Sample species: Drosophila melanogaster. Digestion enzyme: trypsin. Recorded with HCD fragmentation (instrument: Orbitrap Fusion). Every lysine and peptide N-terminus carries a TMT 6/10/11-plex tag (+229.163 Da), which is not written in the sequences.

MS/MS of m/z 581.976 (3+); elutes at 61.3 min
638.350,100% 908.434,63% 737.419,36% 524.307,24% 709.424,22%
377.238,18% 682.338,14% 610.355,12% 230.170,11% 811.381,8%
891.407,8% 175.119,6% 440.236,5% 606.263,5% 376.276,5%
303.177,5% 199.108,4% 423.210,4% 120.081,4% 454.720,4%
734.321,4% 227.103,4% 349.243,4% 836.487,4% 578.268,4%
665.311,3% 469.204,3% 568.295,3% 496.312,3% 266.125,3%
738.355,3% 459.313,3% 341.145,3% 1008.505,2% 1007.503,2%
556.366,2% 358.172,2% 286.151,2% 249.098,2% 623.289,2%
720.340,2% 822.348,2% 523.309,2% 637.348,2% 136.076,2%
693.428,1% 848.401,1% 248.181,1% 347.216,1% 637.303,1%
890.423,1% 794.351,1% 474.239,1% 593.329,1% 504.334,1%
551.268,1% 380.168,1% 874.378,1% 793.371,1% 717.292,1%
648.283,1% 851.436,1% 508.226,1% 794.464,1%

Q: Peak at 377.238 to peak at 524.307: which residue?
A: It works out to 147.069, which fits phenylalanine (F) (residue mass 147.068).

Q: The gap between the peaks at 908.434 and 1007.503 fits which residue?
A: The peaks are 99.069 apart, matching valine (V) with residue mass 99.068.

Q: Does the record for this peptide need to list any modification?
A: Modifications to report: none.

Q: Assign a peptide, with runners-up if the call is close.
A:
1) FFNVVPENQHQR | 99%

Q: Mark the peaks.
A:
m/z 120.08: immonium F
m/z 175.12: y1
m/z 199.11: internal PE-CO
m/z 227.10: internal PE
m/z 230.17: whole tag
m/z 266.13: internal QH
m/z 286.15: y2-NH3
m/z 303.18: y2
m/z 341.15: internal PEN
m/z 349.24: a1
m/z 377.24: b1
m/z 380.17: internal NQH
m/z 423.21: y3-NH3
m/z 440.24: y3
m/z 454.72: y7^2+
m/z 469.20: internal PENQ
m/z 496.31: a2
m/z 508.23: internal NQHQ
m/z 524.31: b2
m/z 551.27: y4-NH3
m/z 568.30: y4
m/z 606.26: internal PENQH
m/z 610.36: a3
m/z 638.35: b3
m/z 665.31: y5-NH3
m/z 682.34: y5
m/z 709.42: a4
m/z 734.32: internal PENQHQ
m/z 737.42: b4
m/z 793.37: y6-H2O
m/z 794.35: y6-NH3
m/z 811.38: y6
m/z 836.49: b5
m/z 890.42: y7-H2O
m/z 891.41: y7-NH3
m/z 908.43: y7
m/z 1007.50: y8
m/z 1008.51: y8 isotope